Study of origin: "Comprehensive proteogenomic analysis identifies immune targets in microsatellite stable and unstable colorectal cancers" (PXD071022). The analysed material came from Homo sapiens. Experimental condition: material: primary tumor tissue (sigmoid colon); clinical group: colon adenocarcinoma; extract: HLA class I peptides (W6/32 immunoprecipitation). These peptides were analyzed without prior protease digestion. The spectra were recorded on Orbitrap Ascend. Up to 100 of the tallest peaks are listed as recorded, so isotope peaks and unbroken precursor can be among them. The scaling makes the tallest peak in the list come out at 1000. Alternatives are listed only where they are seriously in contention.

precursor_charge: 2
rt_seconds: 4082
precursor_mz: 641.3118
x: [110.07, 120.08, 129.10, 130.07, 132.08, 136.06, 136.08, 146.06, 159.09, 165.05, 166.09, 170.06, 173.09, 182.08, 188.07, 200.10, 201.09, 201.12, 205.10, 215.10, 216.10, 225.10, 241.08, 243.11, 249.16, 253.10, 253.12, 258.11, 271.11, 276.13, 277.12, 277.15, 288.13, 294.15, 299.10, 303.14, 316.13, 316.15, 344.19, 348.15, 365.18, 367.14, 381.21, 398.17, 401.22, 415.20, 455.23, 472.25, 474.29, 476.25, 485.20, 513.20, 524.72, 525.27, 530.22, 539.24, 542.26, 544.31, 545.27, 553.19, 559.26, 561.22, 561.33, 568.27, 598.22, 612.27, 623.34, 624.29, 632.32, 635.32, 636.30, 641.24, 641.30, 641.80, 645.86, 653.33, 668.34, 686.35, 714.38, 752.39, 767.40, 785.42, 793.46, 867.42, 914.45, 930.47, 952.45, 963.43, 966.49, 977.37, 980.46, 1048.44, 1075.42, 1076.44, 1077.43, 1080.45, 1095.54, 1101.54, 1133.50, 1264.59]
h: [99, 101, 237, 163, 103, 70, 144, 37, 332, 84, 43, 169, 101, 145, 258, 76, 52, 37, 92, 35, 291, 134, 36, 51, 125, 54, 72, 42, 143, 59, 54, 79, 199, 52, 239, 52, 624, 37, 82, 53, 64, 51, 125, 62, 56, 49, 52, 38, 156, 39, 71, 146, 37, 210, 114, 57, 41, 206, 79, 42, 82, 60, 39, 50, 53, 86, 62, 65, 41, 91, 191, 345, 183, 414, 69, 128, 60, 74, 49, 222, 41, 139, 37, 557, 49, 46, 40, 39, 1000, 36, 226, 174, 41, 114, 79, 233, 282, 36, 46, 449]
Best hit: WEVDVQGSKAY
Est. probability: 0.99
Close rivals: none in contention
Modified residues: none
Chemical formula: C58H84N14O19
Calculated mass: 1280.6037 Da
Mass error: +4.2 ppm
Protein: Argininosuccinate lyase (ASL, P04424)
Taxon: Homo sapiens
Measured neutral mass: 1280.609 Da
Peaks accounted for: 966.49 y9 | 316.13 b2 | 867.42 y8 | 159.09 Imm-W | 1095.54 y10 | 752.39 y7 | 525.27 y5 | 288.13 a2 | 636.30 y6-NH3 | 182.08 y1 | 136.08 Imm-Y | 653.33 y6 | 381.21 y3 | 530.22 b4 | 635.32 y6-H2O | 344.19 internal GSKA | 253.12 y2 | 401.22 internal QGSK | 415.20 b3 | 542.26 b10-NH3++